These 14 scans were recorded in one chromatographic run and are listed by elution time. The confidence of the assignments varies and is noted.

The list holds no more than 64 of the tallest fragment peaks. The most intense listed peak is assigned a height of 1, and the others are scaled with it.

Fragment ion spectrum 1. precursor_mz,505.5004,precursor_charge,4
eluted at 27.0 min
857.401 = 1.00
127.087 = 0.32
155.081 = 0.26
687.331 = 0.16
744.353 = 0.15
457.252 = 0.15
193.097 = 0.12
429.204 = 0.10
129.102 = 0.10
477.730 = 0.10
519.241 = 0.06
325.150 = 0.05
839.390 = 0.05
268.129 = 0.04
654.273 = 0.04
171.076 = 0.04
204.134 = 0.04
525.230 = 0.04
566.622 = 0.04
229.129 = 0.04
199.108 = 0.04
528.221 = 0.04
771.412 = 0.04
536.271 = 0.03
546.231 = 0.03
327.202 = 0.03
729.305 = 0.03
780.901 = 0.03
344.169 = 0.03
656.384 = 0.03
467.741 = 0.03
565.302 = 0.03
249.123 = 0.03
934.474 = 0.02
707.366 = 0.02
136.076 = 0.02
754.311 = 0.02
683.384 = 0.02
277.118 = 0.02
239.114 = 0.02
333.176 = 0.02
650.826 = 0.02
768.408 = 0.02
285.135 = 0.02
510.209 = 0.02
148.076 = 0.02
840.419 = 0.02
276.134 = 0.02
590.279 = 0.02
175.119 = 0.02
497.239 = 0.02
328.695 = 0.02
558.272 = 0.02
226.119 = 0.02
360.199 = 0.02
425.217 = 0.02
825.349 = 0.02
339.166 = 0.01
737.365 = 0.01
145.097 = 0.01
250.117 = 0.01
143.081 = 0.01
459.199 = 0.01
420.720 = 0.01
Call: [Carbamidomethyl]-YTHFLTQHYDAKPQGR
Estimated confidence: 50%
Runners-up: YTH[Carbamidomethyl]FLTQHYDAKPQGR, 20%
The fragments leave the site open.
Fragment matches (first sequence): 175.119 = y1, 360.199 = y3, 457.252 = y4, 229.129 = y4^2, 656.384 = y6, 328.695 = y6^2, 771.412 = y7, 934.474 = y8, 467.741 = y8^2, 536.271 = y9^2, 650.826 = y11^2, 707.366 = y12^2, 780.901 = y13^2, 566.622 = y14^3, 425.217 = y14^4, 459.199 = b3, 840.419 = y14-18^2, 193.097 = a1, 136.076 = imm. Y

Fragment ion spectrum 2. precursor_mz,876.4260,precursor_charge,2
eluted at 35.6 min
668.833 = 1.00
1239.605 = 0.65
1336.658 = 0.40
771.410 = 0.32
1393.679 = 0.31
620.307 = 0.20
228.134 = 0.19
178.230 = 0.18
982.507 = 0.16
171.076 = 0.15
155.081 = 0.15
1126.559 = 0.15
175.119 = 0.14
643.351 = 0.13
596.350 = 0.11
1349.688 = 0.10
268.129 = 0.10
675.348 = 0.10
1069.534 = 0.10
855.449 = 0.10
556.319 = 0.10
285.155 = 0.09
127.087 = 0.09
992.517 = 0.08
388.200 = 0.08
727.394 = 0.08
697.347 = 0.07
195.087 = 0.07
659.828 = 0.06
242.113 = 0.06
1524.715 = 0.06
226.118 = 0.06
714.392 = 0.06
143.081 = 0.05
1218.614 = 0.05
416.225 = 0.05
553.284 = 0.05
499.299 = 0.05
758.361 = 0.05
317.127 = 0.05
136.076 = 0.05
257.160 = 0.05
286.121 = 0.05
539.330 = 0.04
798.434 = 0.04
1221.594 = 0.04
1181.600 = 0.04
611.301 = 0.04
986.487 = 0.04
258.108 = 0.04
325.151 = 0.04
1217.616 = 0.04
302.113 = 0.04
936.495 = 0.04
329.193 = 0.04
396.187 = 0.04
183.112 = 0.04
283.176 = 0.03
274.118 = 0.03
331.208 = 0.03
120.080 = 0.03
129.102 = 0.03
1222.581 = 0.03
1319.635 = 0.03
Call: DWTPAGSTGQVVHGSPR
Estimated confidence: 80%
Fragment matches: 175.119 = y1, 416.225 = y4, 553.284 = y5, 936.495 = y9, 1181.600 = y12, 1349.688 = y14, 675.348 = y14^2, 302.113 = b2, 274.118 = a2

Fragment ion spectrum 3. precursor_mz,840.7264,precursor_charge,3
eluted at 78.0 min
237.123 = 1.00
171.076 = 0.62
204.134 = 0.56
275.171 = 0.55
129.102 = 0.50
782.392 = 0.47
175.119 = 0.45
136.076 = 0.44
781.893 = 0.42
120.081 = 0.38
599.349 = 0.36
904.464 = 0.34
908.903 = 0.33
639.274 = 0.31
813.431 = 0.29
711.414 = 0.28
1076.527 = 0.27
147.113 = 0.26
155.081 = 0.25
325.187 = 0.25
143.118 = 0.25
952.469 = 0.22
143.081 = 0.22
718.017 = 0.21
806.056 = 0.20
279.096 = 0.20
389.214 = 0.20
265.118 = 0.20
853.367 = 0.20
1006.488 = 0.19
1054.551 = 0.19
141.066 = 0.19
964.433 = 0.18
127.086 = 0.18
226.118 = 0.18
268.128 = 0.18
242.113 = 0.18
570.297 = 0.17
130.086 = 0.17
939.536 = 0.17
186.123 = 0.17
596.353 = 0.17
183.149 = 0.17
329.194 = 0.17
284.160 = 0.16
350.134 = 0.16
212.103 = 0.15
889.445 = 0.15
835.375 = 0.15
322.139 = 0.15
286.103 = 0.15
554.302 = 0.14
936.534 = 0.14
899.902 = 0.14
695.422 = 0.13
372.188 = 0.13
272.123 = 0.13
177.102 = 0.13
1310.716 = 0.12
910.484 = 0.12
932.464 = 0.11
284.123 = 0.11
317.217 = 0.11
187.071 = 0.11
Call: [Carbamidomethyl]-TYGMFSVDFRDEVTSEPLNAGK
Estimated confidence: 25%
Runners-up: TYGM[Carbamidomethyl]FSVDFRDEVTSEPLNAGK, 10%
The fragments leave the site open.
Fragment matches (first sequence): 147.113 = y1, 204.134 = y2, 275.171 = y3, 389.214 = y4, 599.349 = y6, 781.893 = y14^2, 932.464 = y17^2, 322.139 = b2, 129.102 = y1-18, 130.086 = y1-17, 186.123 = y2-18, 372.188 = y4-17, 325.187 = int. PLN, 120.081 = imm. F, 136.076 = imm. Y, 782.392 = y14^2+i

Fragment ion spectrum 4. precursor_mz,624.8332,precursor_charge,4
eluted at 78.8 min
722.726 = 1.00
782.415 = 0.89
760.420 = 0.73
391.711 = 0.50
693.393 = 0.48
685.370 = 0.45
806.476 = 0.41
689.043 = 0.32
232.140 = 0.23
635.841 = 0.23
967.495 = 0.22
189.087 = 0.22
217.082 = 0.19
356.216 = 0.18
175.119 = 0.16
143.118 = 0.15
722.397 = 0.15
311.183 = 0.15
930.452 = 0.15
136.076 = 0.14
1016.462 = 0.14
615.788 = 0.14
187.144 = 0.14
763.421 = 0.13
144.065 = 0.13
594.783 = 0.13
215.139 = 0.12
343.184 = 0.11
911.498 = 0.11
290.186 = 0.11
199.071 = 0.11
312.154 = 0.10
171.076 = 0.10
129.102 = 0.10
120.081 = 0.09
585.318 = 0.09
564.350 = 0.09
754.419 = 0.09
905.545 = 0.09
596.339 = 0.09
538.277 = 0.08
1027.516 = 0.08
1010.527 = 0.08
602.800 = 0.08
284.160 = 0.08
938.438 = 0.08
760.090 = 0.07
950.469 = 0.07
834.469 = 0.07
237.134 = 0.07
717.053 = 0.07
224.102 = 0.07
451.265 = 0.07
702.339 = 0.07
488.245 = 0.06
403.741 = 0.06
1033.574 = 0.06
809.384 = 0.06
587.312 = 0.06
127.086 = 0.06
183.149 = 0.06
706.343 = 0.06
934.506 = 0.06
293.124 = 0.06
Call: DTLTSRPAQGVVTTLEN[Deamidated]VSPPRR at M+1
Estimated confidence: 90%
Fragment matches: 175.119 = y1, 356.216 = y6^2, 585.318 = y10^2, 635.841 = y11^2, 685.370 = y12^2, 763.421 = y14^2, 911.498 = y17^2, 689.043 = y19^3, 722.726 = y20^3, 760.420 = y21^3, 217.082 = b2, 1027.516 = b10, 754.419 = y14-18^2, 199.071 = b2-18, 312.154 = b3-18, 189.087 = a2, 284.160 = int. VSP

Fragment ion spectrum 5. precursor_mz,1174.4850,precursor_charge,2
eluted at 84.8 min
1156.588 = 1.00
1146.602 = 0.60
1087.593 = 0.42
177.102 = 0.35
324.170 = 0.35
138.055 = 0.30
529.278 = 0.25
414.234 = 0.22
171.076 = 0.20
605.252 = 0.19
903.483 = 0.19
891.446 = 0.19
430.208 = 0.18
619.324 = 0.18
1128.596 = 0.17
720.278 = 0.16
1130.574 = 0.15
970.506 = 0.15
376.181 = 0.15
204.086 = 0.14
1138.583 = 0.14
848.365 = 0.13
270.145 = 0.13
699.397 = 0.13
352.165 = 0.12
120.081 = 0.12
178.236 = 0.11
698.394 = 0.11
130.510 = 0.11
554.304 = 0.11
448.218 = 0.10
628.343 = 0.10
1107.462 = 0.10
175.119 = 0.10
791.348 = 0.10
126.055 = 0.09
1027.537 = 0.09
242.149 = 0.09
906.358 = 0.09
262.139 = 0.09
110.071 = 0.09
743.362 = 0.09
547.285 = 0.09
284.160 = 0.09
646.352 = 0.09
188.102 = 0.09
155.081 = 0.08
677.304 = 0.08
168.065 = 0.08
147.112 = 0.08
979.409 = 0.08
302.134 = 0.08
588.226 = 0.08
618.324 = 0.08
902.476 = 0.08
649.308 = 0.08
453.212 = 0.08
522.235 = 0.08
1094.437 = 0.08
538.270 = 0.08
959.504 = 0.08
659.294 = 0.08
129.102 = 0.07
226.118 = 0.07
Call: [Carbamidomethyl]-FFTSHNGMQFSTWDNDNDK
Estimated confidence: 70%
Fragment matches: 147.112 = y1, 262.139 = y2, 376.181 = y3, 605.252 = y5, 720.278 = y6, 906.358 = y7, 1094.437 = y9, 352.165 = b2, 453.212 = b3, 677.304 = b5, 791.348 = b6, 848.365 = b7, 979.409 = b8, 1107.462 = b9, 129.102 = y1-18, 588.226 = y5-17, 522.235 = b4-18, 659.294 = b5-18, 177.102 = a1, 324.170 = a2, 649.308 = a5, 110.071 = imm. H, 120.081 = imm. F

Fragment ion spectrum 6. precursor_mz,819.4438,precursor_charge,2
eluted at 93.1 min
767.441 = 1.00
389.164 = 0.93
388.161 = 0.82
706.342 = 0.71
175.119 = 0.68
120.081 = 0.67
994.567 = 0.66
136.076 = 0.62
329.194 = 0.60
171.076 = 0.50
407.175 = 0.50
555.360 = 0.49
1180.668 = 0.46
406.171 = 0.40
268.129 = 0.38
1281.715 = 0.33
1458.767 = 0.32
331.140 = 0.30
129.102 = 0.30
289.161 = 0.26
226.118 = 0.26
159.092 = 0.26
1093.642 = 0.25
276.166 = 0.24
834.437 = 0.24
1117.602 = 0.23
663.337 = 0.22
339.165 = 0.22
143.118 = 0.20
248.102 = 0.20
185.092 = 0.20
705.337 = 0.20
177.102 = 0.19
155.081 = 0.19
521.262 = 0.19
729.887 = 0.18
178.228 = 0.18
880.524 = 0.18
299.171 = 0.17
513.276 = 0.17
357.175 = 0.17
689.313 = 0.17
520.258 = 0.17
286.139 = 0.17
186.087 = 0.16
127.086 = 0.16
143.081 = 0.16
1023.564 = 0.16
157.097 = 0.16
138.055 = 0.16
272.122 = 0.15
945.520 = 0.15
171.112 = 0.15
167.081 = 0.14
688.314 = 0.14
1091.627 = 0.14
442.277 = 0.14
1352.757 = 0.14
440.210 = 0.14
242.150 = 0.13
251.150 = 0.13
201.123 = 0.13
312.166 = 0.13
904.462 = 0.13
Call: PSTATSVNIPDLLPGR
Estimated confidence: 99%
Specificity: one end was not made by the enzyme
Fragment matches: 175.119 = y1, 329.194 = y3, 442.277 = y4, 555.360 = y5, 767.441 = y7, 880.524 = y8, 994.567 = y9, 1093.642 = y10, 1180.668 = y11, 1281.715 = y12, 1352.757 = y13, 185.092 = b2, 286.139 = b3, 357.175 = b4, 312.166 = y3-17, 167.081 = b2-18, 268.129 = b3-18, 339.165 = b4-18, 440.210 = b5-18, 157.097 = a2

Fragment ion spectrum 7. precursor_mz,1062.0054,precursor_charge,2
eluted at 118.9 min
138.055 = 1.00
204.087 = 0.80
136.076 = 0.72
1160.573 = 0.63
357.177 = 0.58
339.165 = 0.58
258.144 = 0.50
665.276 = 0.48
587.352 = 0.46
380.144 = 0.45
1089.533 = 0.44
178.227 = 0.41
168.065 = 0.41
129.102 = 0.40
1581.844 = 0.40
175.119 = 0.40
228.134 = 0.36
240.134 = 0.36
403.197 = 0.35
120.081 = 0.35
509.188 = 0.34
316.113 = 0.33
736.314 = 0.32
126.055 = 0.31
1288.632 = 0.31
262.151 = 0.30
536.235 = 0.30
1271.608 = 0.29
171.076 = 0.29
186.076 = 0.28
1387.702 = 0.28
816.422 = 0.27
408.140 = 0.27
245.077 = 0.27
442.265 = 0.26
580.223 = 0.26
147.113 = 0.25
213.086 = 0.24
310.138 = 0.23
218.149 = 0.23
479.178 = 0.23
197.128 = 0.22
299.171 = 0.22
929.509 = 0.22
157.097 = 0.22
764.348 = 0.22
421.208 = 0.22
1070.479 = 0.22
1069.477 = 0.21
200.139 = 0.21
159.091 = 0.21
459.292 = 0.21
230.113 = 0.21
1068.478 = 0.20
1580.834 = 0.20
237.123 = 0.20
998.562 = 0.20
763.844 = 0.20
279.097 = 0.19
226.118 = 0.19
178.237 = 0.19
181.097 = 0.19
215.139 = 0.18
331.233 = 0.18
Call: [Carbamyl]-LTYDEAVQAC[Carbamidomethyl]LNDGAQIAK
Estimated confidence: 90%
Fragment matches: 147.113 = y1, 218.149 = y2, 331.233 = y3, 459.292 = y4, 587.352 = y6, 816.422 = y8, 929.509 = y9, 1089.533 = y10, 1160.573 = y11, 1288.632 = y12, 1387.702 = y13, 157.097 = b1, 258.144 = b2, 421.208 = b3, 536.235 = b4, 665.276 = b5, 736.314 = b6, 200.139 = y2-18, 442.265 = y4-17, 1271.608 = y12-17, 240.134 = b2-18, 403.197 = b3-18, 129.102 = a1, 299.171 = int. AVQ, 316.113 = int. DEA, 380.144 = int. TYD, 408.140 = int. YDE, 479.178 = int. YDEA, 509.188 = int. TYDE, 136.076 = imm. Y

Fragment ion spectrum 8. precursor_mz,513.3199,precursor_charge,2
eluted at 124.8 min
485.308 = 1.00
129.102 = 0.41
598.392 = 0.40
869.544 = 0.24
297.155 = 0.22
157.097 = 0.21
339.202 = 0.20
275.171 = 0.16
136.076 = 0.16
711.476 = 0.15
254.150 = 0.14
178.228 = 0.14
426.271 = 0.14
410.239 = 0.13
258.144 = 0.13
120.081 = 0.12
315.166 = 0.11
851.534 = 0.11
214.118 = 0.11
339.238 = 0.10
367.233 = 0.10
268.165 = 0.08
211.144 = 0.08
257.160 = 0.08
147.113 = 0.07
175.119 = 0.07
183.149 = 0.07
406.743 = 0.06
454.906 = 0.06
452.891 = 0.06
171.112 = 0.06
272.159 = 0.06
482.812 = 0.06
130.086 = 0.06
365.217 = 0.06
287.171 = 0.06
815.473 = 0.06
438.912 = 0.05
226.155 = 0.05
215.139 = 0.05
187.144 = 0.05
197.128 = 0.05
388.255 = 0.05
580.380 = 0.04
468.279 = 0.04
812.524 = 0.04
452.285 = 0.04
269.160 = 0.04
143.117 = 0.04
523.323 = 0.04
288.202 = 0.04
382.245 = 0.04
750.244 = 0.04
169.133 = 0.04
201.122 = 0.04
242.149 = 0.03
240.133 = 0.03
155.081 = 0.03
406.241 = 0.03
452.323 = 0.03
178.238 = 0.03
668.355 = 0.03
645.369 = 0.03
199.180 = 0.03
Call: [Carbamyl]-LGTLLPLQK
Estimated confidence: 85%
Fragment matches: 147.113 = y1, 275.171 = y2, 388.255 = y3, 485.308 = y4, 598.392 = y5, 711.476 = y6, 812.524 = y7, 869.544 = y8, 157.097 = b1, 214.118 = b2, 315.166 = b3, 130.086 = y1-17, 257.160 = y2-18, 258.144 = y2-17, 468.279 = y4-17, 851.534 = y8-18, 426.271 = y8-18^2, 297.155 = b3-18, 410.239 = b4-18, 523.323 = b5-18, 129.102 = a1, 287.171 = a3, 183.149 = int. LP-28, 187.144 = int. TL-28, 197.128 = int. TL-18, 211.144 = int. LP, 215.139 = int. TL, 242.149 = int. LQ, 254.150 = int. GTL-18, 272.159 = int. GTL, 339.202 = int. PLQ, 452.285 = int. LPLQ

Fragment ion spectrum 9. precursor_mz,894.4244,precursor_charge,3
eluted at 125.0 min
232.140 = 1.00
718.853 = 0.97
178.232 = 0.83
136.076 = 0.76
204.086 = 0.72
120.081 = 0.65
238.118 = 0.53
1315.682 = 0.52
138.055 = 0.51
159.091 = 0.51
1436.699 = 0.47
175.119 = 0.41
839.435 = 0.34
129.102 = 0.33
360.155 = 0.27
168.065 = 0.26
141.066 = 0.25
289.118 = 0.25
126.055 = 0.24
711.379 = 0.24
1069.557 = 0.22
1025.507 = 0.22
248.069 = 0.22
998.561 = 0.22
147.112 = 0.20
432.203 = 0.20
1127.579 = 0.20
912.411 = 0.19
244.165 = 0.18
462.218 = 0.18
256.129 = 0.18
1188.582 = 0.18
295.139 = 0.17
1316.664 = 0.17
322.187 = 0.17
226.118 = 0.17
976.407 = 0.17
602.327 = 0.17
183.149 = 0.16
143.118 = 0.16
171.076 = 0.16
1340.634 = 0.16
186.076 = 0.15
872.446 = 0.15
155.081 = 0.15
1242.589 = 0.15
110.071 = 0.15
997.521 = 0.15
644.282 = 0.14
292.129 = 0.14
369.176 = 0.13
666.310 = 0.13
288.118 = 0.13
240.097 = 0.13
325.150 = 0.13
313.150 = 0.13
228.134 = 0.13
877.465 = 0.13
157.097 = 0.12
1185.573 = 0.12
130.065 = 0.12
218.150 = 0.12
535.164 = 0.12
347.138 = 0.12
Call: TRPEVQQWYQQFLYM[Oxidation]GFDEAK at M+1
Estimated confidence: 98%
Fragment matches: 147.112 = y1, 218.150 = y2, 462.218 = y4, 666.310 = y6, 976.407 = y8, 711.379 = b6, 839.435 = b7, 1025.507 = b8, 1188.582 = b9, 129.102 = y1-18, 325.150 = y6-17^2, 912.411 = y14-18^2, 997.521 = a8, 1340.634 = precursor^2, 120.081 = imm. F, 136.076 = imm. Y, 159.091 = imm. W

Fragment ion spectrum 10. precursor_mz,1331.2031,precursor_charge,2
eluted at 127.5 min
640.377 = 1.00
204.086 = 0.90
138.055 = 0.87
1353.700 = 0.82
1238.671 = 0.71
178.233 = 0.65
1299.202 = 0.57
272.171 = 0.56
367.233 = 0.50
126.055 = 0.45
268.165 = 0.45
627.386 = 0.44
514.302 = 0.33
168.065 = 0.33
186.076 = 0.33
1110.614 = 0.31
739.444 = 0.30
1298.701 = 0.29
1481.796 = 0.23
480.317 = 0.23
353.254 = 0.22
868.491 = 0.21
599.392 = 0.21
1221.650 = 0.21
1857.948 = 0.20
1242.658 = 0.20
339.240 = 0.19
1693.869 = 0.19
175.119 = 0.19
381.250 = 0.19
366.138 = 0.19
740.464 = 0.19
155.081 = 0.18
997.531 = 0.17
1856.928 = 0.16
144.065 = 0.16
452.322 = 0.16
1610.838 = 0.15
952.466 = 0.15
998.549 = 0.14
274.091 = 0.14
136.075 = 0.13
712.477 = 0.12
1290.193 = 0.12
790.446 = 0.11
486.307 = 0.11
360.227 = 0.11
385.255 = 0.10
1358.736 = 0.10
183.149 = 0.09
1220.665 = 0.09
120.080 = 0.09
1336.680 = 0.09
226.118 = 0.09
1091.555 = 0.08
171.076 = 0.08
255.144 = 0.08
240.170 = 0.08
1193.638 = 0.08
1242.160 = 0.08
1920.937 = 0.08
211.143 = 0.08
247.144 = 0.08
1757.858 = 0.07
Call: LPGLVFLYM[Oxidation]EKN[Deamidated]QLEEVPSALPR at M+1
Estimated confidence: 90%
Fragment matches: 175.119 = y1, 272.171 = y2, 385.255 = y3, 640.377 = y6, 739.444 = y7, 868.491 = y8, 997.531 = y9, 1110.614 = y10, 1238.671 = y11, 1353.700 = y12, 1481.796 = y13, 1610.838 = y14, 1757.858 = y15, 1920.937 = y16, 211.143 = b2, 268.165 = b3, 381.250 = b4, 480.317 = b5, 627.386 = b6, 740.464 = b7, 255.144 = y2-17, 1220.665 = y11-18, 1221.650 = y11-17, 1336.680 = y12-17, 1693.869 = y15-64, 1856.928 = y16-64, 1358.736 = b12-64, 183.149 = a2, 240.170 = a3, 353.254 = a4, 452.322 = a5, 599.392 = a6, 712.477 = a7, 1298.701 = precursor-64^2, 155.081 = int. PG, 247.144 = int. VF, 360.227 = int. LVF, 367.233 = int. PGLV, 514.302 = int. PGLVF, 120.080 = imm. F, 136.075 = imm. Y, 1299.202 = precursor-64^2+i

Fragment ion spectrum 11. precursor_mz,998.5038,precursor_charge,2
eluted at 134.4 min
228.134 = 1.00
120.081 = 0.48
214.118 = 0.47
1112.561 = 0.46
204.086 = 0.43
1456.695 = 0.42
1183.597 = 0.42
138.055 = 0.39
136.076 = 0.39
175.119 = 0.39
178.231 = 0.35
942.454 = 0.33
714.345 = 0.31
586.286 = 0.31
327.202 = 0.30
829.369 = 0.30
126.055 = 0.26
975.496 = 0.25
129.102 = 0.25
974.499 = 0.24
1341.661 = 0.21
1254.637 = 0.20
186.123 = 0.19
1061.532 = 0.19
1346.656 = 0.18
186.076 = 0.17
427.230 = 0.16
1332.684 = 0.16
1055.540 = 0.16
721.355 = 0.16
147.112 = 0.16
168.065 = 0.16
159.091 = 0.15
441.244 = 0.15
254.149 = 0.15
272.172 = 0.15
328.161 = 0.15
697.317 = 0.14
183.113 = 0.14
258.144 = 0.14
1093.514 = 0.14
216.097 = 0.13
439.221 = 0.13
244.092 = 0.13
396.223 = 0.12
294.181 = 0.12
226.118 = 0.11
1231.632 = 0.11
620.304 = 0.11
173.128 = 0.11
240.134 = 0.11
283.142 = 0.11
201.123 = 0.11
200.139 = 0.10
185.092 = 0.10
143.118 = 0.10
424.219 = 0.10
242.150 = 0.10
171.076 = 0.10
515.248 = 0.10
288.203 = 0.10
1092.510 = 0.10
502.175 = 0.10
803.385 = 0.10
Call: INVNVN[Deamidated]SAAGLLDQFYEK
Estimated confidence: 99%
Fragment matches: 147.112 = y1, 439.221 = y3, 586.286 = y4, 714.345 = y5, 829.369 = y6, 942.454 = y7, 1055.540 = y8, 1112.561 = y9, 1183.597 = y10, 1254.637 = y11, 1341.661 = y12, 1456.695 = y13, 228.134 = b2, 327.202 = b3, 441.244 = b4, 129.102 = y1-18, 258.144 = y2-18, 697.317 = y5-17, 424.219 = b4-17, 200.139 = a2, 186.123 = int. NV-28, 214.118 = int. NV, 216.097 = int. DQ-28, 242.150 = int. AGL, 244.092 = int. DQ, 328.161 = int. NVN, 427.230 = int. NVNV, 120.081 = imm. F, 136.076 = imm. Y

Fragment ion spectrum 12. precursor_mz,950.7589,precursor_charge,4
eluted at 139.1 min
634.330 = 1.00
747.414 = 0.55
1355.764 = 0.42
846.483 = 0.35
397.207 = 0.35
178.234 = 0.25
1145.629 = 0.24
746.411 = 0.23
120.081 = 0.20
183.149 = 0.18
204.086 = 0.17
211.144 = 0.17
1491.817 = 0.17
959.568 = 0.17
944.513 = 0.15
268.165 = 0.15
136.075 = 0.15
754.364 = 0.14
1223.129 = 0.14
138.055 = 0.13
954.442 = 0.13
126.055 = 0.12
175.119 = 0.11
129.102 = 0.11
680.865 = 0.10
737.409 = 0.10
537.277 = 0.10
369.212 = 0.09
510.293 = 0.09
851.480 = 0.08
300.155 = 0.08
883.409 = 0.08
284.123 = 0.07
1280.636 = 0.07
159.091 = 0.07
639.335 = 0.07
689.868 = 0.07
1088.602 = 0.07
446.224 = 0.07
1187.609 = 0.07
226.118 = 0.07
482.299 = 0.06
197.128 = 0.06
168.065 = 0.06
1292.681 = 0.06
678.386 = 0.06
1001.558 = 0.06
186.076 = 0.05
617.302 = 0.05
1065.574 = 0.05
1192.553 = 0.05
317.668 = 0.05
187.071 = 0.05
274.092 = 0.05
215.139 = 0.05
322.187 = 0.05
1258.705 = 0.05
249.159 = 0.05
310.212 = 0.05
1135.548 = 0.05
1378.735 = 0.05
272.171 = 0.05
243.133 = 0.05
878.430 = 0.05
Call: KAPVILHTSQSN[Deamidated]TIPLGELEDEAPLGELVLPSGAFR
Estimated confidence: 65%
Runners-up: KAPVILHTSQ[Deamidated]SNTIPLGELEDEAPLGELVLPSGAFR, 25%
The fragments leave the site open.
Fragment matches (first sequence): 175.119 = y1, 322.187 = y2, 537.277 = y5, 634.330 = y6, 317.668 = y6^2, 747.414 = y7, 846.483 = y8, 959.568 = y9, 1088.602 = y10, 1145.629 = y11, 1258.705 = y12, 1355.764 = y13, 678.386 = y13^2, 1378.735 = b13, 689.868 = b13^2, 1491.817 = b14, 746.411 = b14^2, 851.480 = b16^2, 944.513 = b18^2, 1065.574 = b20^2, 1187.609 = b22^2, 1223.129 = b23^2, 617.302 = y6-17, 680.865 = b13-18^2, 737.409 = b14-18^2, 183.149 = int. IP-28, 187.071 = int. GE, 197.128 = int. PV, 211.144 = int. IP, 215.139 = int. TI, 243.133 = int. EL, 268.165 = int. APV, 300.155 = int. LGE, 310.212 = int. PVI, 397.207 = int. PLGE, 510.293 = int. PLGEL, 639.335 = int. PLGELE, 120.081 = imm. F

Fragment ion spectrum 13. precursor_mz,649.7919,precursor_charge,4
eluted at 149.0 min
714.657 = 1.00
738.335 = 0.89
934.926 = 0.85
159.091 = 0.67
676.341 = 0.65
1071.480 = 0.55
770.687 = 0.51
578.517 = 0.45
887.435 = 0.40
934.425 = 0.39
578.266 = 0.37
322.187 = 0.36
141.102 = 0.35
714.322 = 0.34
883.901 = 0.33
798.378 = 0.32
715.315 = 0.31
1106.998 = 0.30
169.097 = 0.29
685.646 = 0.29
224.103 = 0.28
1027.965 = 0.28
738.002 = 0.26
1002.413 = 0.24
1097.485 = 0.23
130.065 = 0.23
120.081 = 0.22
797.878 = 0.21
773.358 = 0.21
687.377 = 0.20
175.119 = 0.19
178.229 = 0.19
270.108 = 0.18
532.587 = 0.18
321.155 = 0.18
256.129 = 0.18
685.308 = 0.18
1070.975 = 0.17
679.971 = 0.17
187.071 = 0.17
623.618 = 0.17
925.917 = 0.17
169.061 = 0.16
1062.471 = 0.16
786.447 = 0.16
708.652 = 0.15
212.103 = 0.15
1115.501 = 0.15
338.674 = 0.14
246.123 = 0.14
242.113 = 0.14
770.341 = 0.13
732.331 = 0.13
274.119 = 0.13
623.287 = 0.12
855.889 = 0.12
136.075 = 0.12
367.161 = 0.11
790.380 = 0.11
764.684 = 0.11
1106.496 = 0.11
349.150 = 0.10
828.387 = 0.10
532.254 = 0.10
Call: no confident match

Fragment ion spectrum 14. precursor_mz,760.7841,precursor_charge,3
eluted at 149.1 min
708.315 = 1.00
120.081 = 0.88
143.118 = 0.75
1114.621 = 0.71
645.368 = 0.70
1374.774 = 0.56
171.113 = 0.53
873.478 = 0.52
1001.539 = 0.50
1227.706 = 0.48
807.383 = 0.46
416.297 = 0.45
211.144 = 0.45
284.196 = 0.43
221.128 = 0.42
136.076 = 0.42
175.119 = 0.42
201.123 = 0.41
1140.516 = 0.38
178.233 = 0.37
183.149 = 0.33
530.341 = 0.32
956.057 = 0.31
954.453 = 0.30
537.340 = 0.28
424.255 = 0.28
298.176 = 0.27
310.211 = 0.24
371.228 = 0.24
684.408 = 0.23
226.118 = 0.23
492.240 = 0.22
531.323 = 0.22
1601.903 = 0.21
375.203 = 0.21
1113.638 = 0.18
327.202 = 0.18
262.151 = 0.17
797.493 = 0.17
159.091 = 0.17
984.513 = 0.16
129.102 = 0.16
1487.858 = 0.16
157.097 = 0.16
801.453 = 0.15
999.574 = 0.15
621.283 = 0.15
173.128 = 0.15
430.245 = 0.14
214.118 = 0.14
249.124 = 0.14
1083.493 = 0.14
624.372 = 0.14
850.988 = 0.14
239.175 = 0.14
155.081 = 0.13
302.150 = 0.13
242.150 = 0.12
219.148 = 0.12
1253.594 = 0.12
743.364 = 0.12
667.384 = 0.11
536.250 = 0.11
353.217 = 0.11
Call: GLLSPLVNLFILQLNNN[Deamidated]KIR
Estimated confidence: 55%
Runners-up: GLLSPLVNLFILQLNN[Deamidated]NKIR, 30%
The fragments leave the site open.
Fragment matches (first sequence): 175.119 = y1, 416.297 = y3, 531.323 = y4, 645.368 = y5, 1113.638 = y9, 171.113 = b2, 284.196 = b3, 371.228 = b4, 353.217 = b4-18, 143.118 = a2, 298.176 = int. LSP, 310.211 = int. PLV, 327.202 = int. LVN, 375.203 = int. NLF, 424.255 = int. PLVN, 537.340 = int. PLVNL, 684.408 = int. PLVNLF, 120.081 = imm. F

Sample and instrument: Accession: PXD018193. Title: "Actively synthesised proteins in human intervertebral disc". The sample under study is from Homo sapiens. Conditions of this sample: material: annulus fibrosus; treatment: ex vivo explant culture with heavy arginine and lysine in hypoxia (1% oxygen); time: 7 days; medium: arginine- and lysine-free alpha-MEM with 10% dialysed FBS, Arg6 and Lys4. Enzymatic digestion was performed using trypsin. The instrument in this experiment was Orbitrap Fusion Lumos; ions were fragmented by HCD.